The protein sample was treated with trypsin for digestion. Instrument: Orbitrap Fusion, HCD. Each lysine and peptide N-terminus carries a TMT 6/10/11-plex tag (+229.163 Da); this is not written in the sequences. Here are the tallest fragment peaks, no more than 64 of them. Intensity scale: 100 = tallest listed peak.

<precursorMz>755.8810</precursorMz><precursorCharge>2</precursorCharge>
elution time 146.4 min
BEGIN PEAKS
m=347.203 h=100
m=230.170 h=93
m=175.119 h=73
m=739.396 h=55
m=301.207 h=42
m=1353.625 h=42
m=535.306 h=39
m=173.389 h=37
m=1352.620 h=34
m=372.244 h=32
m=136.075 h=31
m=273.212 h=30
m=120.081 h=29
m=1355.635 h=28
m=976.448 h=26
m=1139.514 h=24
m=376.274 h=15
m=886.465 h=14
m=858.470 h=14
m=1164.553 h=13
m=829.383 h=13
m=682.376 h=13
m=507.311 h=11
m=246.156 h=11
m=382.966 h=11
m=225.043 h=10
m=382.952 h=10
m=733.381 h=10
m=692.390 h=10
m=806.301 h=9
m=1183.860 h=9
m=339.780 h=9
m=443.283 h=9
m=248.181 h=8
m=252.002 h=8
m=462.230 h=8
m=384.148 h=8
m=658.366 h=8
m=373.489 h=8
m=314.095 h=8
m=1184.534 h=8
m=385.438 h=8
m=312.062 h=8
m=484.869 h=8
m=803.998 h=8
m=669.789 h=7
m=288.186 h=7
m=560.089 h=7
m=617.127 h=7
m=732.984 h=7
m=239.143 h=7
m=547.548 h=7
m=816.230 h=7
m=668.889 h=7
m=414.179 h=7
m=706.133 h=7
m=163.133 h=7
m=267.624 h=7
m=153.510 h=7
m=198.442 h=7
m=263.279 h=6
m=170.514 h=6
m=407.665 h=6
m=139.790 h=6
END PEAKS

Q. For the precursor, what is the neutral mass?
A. Result 1509.747 Da; calc: (m/z − 1.00728) × 2.

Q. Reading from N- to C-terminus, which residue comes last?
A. It is arginine (R).

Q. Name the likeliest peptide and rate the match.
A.
1) AAYFGFYDTAR: 99%

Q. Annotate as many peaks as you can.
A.
175.119,y1
246.156,y2
347.203,y3
462.230,y4
829.383,y7
976.448,y8
1139.514,y9
301.207,b1
372.244,b2
535.306,b3
682.376,b4
739.396,b5
886.465,b6
1164.553,b8
273.212,a1
507.311,a3
858.470,a6
120.081,imm F
136.075,imm Y
230.170,whole tag

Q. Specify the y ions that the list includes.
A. y1, y2, y3, y4, y7, y8 and y9.